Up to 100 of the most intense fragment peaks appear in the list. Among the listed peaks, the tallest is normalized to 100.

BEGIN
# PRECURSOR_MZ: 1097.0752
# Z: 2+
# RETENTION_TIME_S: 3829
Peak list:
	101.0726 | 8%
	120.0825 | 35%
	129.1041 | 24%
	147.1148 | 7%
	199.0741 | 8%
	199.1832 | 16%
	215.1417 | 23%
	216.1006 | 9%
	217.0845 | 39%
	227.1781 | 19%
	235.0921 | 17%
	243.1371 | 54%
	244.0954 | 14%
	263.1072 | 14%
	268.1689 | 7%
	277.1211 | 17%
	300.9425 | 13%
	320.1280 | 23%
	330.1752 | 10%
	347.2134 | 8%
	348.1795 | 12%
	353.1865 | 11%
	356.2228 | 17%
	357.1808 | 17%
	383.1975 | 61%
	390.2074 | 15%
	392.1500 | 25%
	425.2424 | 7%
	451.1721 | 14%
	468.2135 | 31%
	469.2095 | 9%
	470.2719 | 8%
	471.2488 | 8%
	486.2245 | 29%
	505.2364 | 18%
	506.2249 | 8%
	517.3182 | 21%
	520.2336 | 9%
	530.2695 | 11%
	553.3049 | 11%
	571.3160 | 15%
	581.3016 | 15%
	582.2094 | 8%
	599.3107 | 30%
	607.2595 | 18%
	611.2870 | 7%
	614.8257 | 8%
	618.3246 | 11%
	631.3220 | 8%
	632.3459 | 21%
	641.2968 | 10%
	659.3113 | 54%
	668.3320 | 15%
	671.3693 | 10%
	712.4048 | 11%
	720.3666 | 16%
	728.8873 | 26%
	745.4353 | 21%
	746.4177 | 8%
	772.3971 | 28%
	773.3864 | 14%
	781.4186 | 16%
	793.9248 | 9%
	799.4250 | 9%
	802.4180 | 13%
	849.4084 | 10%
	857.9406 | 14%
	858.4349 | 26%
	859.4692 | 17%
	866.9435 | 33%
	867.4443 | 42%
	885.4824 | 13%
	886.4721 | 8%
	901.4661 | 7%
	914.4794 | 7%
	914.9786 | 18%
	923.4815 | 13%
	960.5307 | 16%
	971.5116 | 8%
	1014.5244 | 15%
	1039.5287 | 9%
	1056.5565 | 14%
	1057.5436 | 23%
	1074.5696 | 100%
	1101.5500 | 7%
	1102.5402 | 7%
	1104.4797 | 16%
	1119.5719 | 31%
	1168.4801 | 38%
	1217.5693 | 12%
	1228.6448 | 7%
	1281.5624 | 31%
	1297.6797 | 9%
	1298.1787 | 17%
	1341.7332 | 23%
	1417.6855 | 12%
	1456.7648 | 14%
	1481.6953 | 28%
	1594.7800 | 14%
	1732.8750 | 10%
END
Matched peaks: {"immonium F": 120.0825, "y2-H2O": 217.0845, "y2": 235.0921, "PGL internal": 268.1689, "y3-H2O": 330.1752, "b3": 347.2134, "y3": 348.1795, "ELL internal": 356.2228, "AGLD internal": 357.1808, "PGLD internal": 383.1975, "FEL internal": 390.2074, "DFE internal": 392.1500, "LDFE internal": 505.2364, "b5": 517.3182, "PGLDF internal": 530.2695, "b12^2": 614.8257, "b6": 632.3459, "PGLDFE internal": 659.3113, "b13^2": 671.3693, "b14-NH3^2": 720.3666, "b14^2": 728.8873, "b7": 745.4353, "b15^2": 802.4180, "b16-H2O^2": 857.9406, "b16-NH3^2": 858.4349, "b8": 859.4692, "b16^2": 866.9435, "b16^2 M+1": 867.4443, "b17-H2O^2": 914.4794, "b17-NH3^2": 914.9786, "b17^2": 923.4815, "b9": 960.5307, "b18-NH3^2": 971.5116, "b10-H2O": 1056.5565, "b10-NH3": 1057.5436, "b10": 1074.5696, "y10-H2O": 1101.5500, "y10": 1119.5719, "b12": 1228.6448, "b13": 1341.7332, "b14": 1456.7648, "b16": 1732.8750}
Candidate: KFAGLDLNTNPGLDFELLES
Assignment confidence: near certain, 99%
Molecular formula: C99H153N23O33
Theoretical neutral mass: 2192.1001 Da
Error: +16.3 ppm
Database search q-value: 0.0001
Stretches of unproven order: K1-A3, G4-L5, P11-G12, E19-S20
Likely also present: ELQDIISILGM[+15.9949]DELSDEEK (2+, m/z 1097.04): y1 147.1148, b2 243.1371, b4 486.2245, y4 520.2336, b5 599.3107, y5 607.2595, b7 799.4250, y10 1168.4801, y11 1281.5624

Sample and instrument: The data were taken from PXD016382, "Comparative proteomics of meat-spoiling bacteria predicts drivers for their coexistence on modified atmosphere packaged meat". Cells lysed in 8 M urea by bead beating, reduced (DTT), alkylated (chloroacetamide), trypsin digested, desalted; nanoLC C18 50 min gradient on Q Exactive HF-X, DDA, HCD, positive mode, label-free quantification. The proteins were cleaved with trypsin. Instrument: Q Exactive HF-X (fragmentation by HCD).